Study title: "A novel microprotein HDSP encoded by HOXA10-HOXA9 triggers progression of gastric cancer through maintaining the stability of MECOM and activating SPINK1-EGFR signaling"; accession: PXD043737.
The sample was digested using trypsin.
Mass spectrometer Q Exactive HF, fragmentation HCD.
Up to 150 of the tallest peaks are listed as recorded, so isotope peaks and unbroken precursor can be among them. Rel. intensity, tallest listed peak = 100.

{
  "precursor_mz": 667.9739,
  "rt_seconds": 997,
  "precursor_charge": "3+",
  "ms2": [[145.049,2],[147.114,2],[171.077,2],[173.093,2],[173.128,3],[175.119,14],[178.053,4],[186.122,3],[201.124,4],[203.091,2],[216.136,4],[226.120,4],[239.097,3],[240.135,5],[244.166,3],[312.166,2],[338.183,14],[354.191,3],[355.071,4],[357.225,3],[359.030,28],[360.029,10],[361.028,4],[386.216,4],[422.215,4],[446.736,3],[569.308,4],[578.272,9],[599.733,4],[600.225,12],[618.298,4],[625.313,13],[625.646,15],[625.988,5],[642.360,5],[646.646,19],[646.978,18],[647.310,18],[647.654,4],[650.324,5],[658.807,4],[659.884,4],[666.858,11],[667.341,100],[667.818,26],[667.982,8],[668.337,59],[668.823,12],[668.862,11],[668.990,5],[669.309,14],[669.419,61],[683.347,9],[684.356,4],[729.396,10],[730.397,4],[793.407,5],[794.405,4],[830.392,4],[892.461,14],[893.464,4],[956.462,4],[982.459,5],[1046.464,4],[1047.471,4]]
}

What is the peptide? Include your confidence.
#1 SIRPDNM[Oxidation]SEYSKQM[Oxidation]QR - 0.99

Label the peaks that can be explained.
[(173.128, "a(2)+"), (175.119, "y(1)+"), (201.124, "b(2)+"), (357.225, "b(3)+"), (386.216, "y(3)-CH4SO+"), (569.308, "b(5)+"), (578.272, "y(4)+"), (646.646, "parent-CH4SO+++"), (646.978, "parent-CH4SO+++ isotope"), (647.310, "parent-CH4SO+++ 2nd isotope"), (667.982, "parent+++"), (683.347, "b(6)+"), (684.356, "b(6)+ isotope"), (793.407, "y(6)+"), (794.405, "y(6)+ isotope"), (830.392, "b(7)+"), (892.461, "y(7)-CH4SO+"), (893.464, "y(7)-CH4SO+ isotope"), (956.462, "y(7)+"), (982.459, "b(9)-CH4SO+"), (1046.464, "b(9)+"), (1047.471, "b(9)+ isotope")]

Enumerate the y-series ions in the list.
y1, y4, y6 and y7.

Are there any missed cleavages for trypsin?
Yes, 1: after K12.

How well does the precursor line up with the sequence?
m/z (calc) = 667.9754; error = -2.3 ppm.

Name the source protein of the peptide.
Histone deacetylase 1 (HDAC1, Q13547), residues 78 to 93 (shared; other genes: 1).